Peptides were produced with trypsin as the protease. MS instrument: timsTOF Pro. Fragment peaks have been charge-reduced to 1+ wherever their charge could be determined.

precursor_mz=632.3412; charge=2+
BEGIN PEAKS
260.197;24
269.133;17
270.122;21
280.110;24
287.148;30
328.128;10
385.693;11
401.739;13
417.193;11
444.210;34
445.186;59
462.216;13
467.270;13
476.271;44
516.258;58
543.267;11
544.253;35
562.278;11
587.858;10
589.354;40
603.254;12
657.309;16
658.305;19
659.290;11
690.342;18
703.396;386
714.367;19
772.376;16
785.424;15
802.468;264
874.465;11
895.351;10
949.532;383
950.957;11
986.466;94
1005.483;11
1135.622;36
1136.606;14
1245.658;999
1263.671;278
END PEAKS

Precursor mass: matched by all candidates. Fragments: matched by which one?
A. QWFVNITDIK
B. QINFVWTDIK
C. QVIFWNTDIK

Option A. Matched b and y ions: 9 for A, 3 for B and 3 for C.

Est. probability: 99%
Matched peaks:
| m/z | ion |
|---|---|
| 260.197 | y2 |
| 287.148 | a2 |
| 401.739 | y7++ |
| 444.210 | b3-H2O |
| 445.186 | b3-NH3 |
| 462.216 | b3 |
| 476.271 | y4 |
| 543.267 | b4-H2O |
| 544.253 | b4-NH3 |
| 589.354 | y5 |
| 657.309 | b5-H2O |
| 658.305 | b5-NH3 |
| 703.396 | y6 |
| 802.468 | y7 |
| 949.532 | y8 |
| 986.466 | b8-H2O |
| 1135.622 | y9 |
| 1263.671 | precursor |